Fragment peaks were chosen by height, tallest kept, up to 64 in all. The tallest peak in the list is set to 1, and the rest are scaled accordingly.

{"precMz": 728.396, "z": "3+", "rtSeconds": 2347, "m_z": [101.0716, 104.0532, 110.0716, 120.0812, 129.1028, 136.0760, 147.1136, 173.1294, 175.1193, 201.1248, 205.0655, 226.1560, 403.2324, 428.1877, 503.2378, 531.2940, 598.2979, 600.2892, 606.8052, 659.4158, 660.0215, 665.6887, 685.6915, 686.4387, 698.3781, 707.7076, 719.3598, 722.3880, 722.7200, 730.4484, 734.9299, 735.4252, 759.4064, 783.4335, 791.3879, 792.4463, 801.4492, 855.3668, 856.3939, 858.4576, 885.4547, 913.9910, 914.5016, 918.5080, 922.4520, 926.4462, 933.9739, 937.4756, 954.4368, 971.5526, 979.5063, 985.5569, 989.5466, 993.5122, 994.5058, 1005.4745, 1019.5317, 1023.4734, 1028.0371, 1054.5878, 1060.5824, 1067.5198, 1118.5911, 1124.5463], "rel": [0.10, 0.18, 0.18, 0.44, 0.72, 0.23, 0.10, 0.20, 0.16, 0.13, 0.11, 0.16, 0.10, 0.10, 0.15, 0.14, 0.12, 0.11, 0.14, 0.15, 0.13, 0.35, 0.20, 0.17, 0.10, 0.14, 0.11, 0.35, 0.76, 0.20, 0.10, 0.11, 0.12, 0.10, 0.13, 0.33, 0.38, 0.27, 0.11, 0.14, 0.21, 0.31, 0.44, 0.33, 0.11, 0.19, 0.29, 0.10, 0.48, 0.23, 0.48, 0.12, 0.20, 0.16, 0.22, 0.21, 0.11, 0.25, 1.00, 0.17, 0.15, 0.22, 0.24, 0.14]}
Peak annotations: 104.0532 imm. M, 226.1560 b2+, 531.2940 y5+, 598.2979 b11-NH3++, 600.2892 b6+, 606.8052 b11++, 685.6915 y19+++, 722.3880 prec-H2O+++, 722.7200 prec-NH3+++, 734.9299 y13++, 735.4252 y13++ isotope, 759.4064 y7+, 783.4335 y14-H2O++, 792.4463 y14++, 858.4576 y8+, 913.9910 y17++, 971.5526 y9+, 979.5063 y18++, 1019.5317 y19-NH3++, 1028.0371 y19++
Potential peptides:
#1 KPMGADDRIIDIVLDRAN[Deamidated]GL: 85%
Modified residues: deamidation on N18
Molecular formula: C93H159N27O31S
Calculated monoisotopic mass: 2182.1416 Da
Share of listed intensity explained: 36%
Bond coverage: 9 of 19
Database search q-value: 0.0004
Protein match: Sirohydrochlorin cobaltochelatase (cbiX, P61819)
Order not shown by the fragments: G4-D6, R8-D11, L14-D15, R16-L20

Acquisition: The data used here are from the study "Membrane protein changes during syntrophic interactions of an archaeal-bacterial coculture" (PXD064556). The study covers Nitratidesulfovibrio vulgaris str. Hildenborough and Methanococcus maripaludis S2. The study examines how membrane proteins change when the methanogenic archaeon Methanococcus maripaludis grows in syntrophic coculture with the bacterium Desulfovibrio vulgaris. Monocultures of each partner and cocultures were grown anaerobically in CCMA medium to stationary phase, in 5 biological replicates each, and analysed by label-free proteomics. For digestion, trypsin was used. The mass spectrometer used was Orbitrap Exploris 480, with HCD as the fragmentation method.